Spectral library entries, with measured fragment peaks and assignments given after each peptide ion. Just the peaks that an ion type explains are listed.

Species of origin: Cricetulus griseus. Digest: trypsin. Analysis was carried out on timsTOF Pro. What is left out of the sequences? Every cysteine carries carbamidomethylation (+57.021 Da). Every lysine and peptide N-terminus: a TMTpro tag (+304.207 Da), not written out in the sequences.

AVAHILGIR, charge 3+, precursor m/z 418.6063
110.0720  1000 "imm. H"
158.0930  88 "y1-NH3"
175.1170  74 "y1"
305.2120  32 "intact tag"
328.2010  23 "y3-NH3"
348.2560  74 "a1"
376.2510  217 "b1"
447.3220  43 "a2"
458.3080  72 "y4"
475.3190  184 "b2"
518.3660  27 "a3"
546.3590  94 "b3"
571.3950  36 "y5"
Chance of being right: 99%

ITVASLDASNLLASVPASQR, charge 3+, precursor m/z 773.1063
158.0950  128 "y1-NH3"
169.0980  304 "internal PA"
175.1190  285 "y1"
216.0980  81 "internal SQ"
231.1230  91 "y4(2+)"
373.1820  104 "y3-NH3"
418.2980  95 "b1"
519.3450  224 "b2"
541.2710  201 "y5-NH3"
558.2960  652 "y5"
600.3990  89 "b3-H2O"
618.4120  479 "b3"
657.3650  189 "y6"
689.4490  740 "b4"
744.3970  612 "y7"
758.4720  520 "b5-H2O"
776.4800  752 "b5"
815.4340  1000 "y8"
871.5570  234 "b6-H2O"
889.5620  228 "b6"
928.5200  741 "y9"
1004.5930  485 "b7"
1041.6060  173 "y10"
1075.6340  247 "b8"
1144.6479  124 "b9-H2O"
1162.6650  141 "b9"
1389.7960  404 "b11"
Chance of being right: 99%